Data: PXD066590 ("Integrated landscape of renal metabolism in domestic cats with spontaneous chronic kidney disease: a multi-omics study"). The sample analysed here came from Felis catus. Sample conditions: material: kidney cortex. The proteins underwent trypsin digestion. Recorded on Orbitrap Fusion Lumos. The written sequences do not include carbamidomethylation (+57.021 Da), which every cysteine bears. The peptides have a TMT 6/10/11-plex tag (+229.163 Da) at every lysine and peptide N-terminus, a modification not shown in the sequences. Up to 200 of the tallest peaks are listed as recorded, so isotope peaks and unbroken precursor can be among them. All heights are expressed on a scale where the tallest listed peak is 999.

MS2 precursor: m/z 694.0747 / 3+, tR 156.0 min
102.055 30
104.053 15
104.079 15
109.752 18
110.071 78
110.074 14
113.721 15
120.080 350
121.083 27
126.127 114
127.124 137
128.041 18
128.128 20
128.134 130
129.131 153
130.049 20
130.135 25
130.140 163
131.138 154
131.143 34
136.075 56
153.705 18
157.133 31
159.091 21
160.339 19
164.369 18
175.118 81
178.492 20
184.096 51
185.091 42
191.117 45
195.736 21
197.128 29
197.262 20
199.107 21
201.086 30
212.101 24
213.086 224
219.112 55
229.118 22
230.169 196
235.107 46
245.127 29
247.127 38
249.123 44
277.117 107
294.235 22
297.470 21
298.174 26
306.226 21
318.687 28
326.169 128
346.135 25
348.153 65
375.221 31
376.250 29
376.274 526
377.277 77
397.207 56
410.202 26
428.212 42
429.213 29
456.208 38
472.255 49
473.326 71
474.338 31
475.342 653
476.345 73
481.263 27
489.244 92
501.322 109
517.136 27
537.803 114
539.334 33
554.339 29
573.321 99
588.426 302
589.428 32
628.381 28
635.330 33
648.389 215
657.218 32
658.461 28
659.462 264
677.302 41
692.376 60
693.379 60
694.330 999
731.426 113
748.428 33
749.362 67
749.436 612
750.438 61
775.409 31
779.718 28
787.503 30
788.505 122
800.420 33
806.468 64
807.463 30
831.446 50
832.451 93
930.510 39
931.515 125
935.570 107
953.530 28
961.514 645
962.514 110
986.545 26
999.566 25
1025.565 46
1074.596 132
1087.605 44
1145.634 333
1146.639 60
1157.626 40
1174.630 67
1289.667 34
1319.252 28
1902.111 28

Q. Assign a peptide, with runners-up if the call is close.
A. TGLFTPDLAFEAIVK, probability 99%

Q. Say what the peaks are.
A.
* 102.06 = immonium E
* 120.08 = immonium F
* 121.08 = immonium F M+1
* 126.13 = tag reporter
* 127.12 = tag reporter
* 128.13 = tag reporter
* 128.13 = tag reporter
* 129.13 = tag reporter
* 130.14 = tag reporter
* 130.14 = tag reporter
* 131.14 = tag reporter
* 131.14 = tag reporter
* 185.09 = int(PD-CO)
* 191.12 = int(AF-CO)
* 199.11 = int(TP)
* 201.09 = int(EA)
* 213.09 = int(PD)
* 219.11 = int(AF)
* 229.12 = int(DL)
* 230.17 = whole tag
* 249.12 = int(FT)
* 277.12 = int(FE)
* 326.17 = int(PDL)
* 348.15 = int(AFE)
* 376.27 = y1
* 377.28 = y1 M+1
* 397.21 = int(PDLA)
* 473.33 = a3
* 475.34 = y2
* 476.35 = y2 M+1
* 501.32 = b3
* 588.43 = y3
* 589.43 = y3 M+1
* 648.39 = b4
* 659.46 = y4
* 731.43 = b5-H2O
* 749.44 = b5
* 750.44 = b5 M+1
* 788.51 = y5
* 935.57 = y6
* 961.51 = b7
* 962.51 = b7 M+1
* 1074.60 = b8
* 1145.63 = b9
* 1146.64 = b9 M+1

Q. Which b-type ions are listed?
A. b3, b4, b5, b7, b8 and b9.

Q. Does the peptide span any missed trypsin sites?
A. No missed sites.

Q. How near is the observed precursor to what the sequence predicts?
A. We calculate m/z 694.0747, so the error is 0.0 ppm.

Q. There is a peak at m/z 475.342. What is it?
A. That peak, m/z 475.342, is y2: the last 2 residues (VK), charge 1+.